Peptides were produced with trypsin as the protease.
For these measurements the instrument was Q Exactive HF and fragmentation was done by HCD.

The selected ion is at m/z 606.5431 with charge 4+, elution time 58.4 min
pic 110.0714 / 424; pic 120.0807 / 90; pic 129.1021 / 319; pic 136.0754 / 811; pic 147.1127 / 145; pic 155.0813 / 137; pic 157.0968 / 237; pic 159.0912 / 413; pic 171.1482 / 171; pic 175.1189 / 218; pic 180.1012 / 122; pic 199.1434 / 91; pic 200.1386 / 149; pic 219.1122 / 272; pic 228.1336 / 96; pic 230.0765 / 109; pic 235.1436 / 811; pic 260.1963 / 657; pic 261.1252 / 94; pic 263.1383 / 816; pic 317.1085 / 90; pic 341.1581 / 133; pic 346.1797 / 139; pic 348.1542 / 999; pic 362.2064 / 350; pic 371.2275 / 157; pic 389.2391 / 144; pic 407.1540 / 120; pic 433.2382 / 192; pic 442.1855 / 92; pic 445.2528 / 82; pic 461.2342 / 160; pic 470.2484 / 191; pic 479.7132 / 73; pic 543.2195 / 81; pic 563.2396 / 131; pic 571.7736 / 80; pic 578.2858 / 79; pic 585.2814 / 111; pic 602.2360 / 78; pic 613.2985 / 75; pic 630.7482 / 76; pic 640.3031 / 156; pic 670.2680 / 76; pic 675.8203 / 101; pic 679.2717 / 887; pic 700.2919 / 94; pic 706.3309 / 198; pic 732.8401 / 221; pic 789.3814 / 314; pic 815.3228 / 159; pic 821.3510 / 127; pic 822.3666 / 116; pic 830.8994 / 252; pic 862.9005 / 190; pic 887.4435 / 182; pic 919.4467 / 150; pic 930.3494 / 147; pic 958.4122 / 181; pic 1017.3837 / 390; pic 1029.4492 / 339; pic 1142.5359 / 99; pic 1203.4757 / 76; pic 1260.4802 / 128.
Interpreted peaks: y1 at 175.1189; y3 at 346.1797; y4 at 445.2528; y6 at 706.3309; y7 at 821.3510; y8 at 958.4122; y8++ at 479.7132; y9 at 1029.4492; y10 at 1142.5359; y10++ at 571.7736; y11++ at 640.3031; y12++ at 675.8203; y13++ at 732.8401; y14++ at 789.3814; y15++ at 862.9005; y16++ at 919.4467; y16+++ at 613.2985; b2 at 157.0968; y15-CH4SO++ at 830.8994; y16-CH4SO++ at 887.4435; a2 at 129.1021; int(SDN) at 317.1085; imm H at 110.0714
Plausible peptides:
#1 VGSDNLLM[Oxidation]INAHIAHDC[Carbamidomethyl]TVGNR | 0.99
Modifications: oxidation on M8 and carbamidomethylation on C17
Chemical formula: C99H163N33O34S2
Monoisotopic mass: 2422.1482 Da
Mass error: -2.0 ppm
Cleavages seen: 15 of 21
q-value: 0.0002
Measured neutral mass: 2422.143 Da